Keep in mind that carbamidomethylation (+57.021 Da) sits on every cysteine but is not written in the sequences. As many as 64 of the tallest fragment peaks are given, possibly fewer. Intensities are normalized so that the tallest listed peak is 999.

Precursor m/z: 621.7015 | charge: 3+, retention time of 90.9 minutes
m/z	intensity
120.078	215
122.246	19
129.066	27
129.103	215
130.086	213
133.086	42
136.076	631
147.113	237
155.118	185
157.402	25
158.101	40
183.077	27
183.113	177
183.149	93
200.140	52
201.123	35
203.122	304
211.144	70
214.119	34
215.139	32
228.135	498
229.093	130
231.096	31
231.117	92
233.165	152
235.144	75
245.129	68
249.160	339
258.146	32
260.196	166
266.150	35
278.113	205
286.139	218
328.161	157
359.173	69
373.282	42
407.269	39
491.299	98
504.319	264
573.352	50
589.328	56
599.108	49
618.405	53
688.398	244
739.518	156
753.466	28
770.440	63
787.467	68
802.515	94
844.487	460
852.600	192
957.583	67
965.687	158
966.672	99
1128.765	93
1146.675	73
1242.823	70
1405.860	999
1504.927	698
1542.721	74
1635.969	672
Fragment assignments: 147.113 = y1+; 260.196 = y2+; 373.282 = y3+; 739.518 = y6+; 852.600 = y7+; 965.687 = y8+; 1405.860 = y11+; 1504.927 = y12+; 1635.969 = y13+; 129.066 = b2+; 228.135 = b3+; 359.173 = b4+; 129.103 = y1-H2O+; 130.086 = y1-NH3+; 200.140 = a3+; 183.149 = int(PI-CO); 203.122 = int(VM-CO); 211.144 = int(PI); 231.117 = int(VM); 278.113 = int(YN); 136.076 = Imm-Y
Interpretation: GAVMVYNYIIRPILLK (almost certain)
PTMs: none
Monoisotopic mass: 1862.0852 Da
Precursor mass error: -1.4 ppm
Cleavages seen: 10 of 15
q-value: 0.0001
From protein: Protein YOP1, putative (PF3D7_0316700, O77388)
Stretches of unproven order: G1-A2, Y6-Y8, R11-I13

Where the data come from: The sample material stems from Plasmodium falciparum 3D7. Sample details: strain: 3D7; material: schizont-stage parasites (saponin-lysed infected erythrocytes); treatment: vehicle (DMSO); time: 11 hours labelling, 34 to 45 hours post-invasion; medium: RPMI 1640 with Albumax II; extract: YnMyr-labelled proteins, neutravidin enriched. Digested with trypsin. The spectra were recorded on Q Exactive.